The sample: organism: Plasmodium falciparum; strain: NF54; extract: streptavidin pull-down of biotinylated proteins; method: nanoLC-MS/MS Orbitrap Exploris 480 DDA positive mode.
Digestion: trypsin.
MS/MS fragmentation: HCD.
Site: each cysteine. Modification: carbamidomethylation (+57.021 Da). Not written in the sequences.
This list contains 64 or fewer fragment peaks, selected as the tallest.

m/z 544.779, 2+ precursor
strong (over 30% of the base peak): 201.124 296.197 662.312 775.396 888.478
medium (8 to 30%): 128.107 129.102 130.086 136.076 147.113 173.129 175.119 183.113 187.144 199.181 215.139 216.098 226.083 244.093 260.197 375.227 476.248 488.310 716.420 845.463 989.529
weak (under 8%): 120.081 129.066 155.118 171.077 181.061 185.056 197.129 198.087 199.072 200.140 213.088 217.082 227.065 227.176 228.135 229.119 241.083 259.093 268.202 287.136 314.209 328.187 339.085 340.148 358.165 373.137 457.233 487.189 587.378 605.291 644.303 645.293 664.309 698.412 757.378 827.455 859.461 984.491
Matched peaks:
260.197 y2
147.113 y1
216.098 a2
129.102 y1-H2O
845.463 y7
244.093 b2
375.227 y3
130.086 y1-NH3
716.420 y6
488.310 y4
226.083 b2-H2O
587.378 y5
827.455 y7-H2O
358.165 internal-EEV
698.412 y6-H2O
328.187 internal-VID
457.233 internal-EVID
373.137 b3
227.065 b2-NH3
340.148 internal-EEV-H2O
Peptide matches:
1. NEEEVIDIK (almost certain)
Chemical formula: C46H77N11O19; Calculated monoisotopic mass: 1087.5397 Da; Explained intensity: 26%; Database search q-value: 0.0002; Stretches of unproven order: N1-E2
Probably mixed in: VTILGETAER, 2+, precursor 544.80. Ions: y1 175.119, b2 201.124, b3 314.209, y4 476.248, y5 605.291, y6 662.312, y7 775.396, y8 888.478, y9 989.529